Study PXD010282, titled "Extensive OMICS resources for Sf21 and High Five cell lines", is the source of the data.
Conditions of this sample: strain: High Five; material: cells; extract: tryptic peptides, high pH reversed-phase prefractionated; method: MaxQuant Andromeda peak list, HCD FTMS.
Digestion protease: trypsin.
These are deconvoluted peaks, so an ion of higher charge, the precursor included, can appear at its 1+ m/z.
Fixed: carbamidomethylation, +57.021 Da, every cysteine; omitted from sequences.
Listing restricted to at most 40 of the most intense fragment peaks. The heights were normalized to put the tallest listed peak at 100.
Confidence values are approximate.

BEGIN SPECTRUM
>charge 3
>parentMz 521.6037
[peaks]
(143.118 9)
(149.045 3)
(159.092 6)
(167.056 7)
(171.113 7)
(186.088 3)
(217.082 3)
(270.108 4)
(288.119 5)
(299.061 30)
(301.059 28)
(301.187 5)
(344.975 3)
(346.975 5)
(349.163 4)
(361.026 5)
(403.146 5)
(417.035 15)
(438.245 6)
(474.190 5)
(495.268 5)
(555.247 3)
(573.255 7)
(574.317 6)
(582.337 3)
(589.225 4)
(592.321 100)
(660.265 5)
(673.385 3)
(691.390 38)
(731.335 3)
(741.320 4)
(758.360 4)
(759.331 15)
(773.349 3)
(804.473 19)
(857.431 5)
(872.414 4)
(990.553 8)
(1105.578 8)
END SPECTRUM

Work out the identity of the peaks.
a2	143.118
imm. W	159.092
b2	171.113
int. DT	217.082
int. ADT-H2O	270.108
int. ADT	288.119
y3	301.187
int. PGHG	349.163
int. DTAD	403.146
y4	438.245
y5	495.268
b6-H2O	555.247
b6	573.255
y6	592.321
y7	691.390
a7	731.335
b7-H2O	741.320
b7	759.331
y8	804.473
b8	872.414
y9	990.553
y10	1105.578

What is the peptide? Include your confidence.
VADTADWIVPGHGPK, 0.99

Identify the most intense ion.
Ion y6 is the peak at m/z 592.321: the last 6 residues (PGHGPK), charge 1+.